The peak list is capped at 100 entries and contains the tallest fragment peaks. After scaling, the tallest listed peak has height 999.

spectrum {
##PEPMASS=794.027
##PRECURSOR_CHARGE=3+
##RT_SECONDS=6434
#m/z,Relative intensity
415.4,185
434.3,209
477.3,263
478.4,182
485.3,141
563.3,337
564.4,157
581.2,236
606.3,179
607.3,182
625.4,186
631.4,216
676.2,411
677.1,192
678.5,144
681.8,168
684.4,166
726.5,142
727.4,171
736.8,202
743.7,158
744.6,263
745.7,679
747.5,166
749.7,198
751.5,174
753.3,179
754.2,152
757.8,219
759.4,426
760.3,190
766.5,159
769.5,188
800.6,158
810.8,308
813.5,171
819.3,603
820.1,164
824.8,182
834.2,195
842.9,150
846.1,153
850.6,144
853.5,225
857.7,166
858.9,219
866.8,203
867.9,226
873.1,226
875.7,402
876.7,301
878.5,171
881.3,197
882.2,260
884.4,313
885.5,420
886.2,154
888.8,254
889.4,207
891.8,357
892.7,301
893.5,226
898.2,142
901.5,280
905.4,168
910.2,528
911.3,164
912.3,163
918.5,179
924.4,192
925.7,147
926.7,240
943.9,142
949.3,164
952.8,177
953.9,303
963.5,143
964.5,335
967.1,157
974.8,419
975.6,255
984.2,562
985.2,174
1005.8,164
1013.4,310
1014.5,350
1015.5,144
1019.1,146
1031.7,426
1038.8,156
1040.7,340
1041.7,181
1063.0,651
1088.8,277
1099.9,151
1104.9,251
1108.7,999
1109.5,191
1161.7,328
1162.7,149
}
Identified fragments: 477.3 [y4], 606.3 [y5], 769.5 [y6], 884.4 [y7], 1013.4 [y8], 745.7 [y12^2], 819.3 [y13^2], 875.7 [y14^2], 415.4 [b4], 631.4 [b6], 744.6 [b7], 684.4 [b12^2], 952.8 [b16^2], 726.5 [b7-18]
Match: STLIDTLFNTNFEDYESSHF, probability 0.99
Elemental formula: C107H150N24O38
Share of listed intensity explained: 17%
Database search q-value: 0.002
Neutral mass: 2379.059 Da
Order not shown by the fragments: S1-I4, D5-T6, N9-F12, S17-F20

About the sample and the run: Sample: Homo sapiens. For digestion, trypsin was used. Fragment spectra were generated by CID and measured on LTQ Orbitrap Velos. Fragments were measured at unit resolution, so match them within 0.5 m/z.